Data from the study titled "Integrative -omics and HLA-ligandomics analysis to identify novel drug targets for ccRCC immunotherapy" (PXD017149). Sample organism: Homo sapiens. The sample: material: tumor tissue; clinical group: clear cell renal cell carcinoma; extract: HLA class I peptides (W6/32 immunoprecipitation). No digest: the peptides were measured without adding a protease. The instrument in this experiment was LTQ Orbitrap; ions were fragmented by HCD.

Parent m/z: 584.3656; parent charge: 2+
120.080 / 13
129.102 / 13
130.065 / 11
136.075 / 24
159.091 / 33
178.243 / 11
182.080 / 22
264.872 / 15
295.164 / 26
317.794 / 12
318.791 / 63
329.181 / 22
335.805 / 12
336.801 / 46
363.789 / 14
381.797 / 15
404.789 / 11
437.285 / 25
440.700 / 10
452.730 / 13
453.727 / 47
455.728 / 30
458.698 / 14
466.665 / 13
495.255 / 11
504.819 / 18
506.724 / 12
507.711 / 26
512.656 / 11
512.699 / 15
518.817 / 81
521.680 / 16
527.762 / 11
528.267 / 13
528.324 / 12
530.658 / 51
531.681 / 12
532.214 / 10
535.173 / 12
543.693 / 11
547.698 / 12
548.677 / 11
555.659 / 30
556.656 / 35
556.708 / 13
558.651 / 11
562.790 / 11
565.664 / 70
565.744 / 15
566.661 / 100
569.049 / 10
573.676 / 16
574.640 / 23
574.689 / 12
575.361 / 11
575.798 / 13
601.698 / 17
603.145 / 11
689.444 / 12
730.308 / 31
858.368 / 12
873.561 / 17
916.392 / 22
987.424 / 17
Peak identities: y2 +YL 295.16; b5 689.44; b7 +AL 873.56; b7++ 437.29; b8++ +Y 518.82; p-H2O++ 575.36; Imm-Y 136.08
Assignment: RLYKKALYL (prob. 75%)
Neutral mass: 1166.717 Da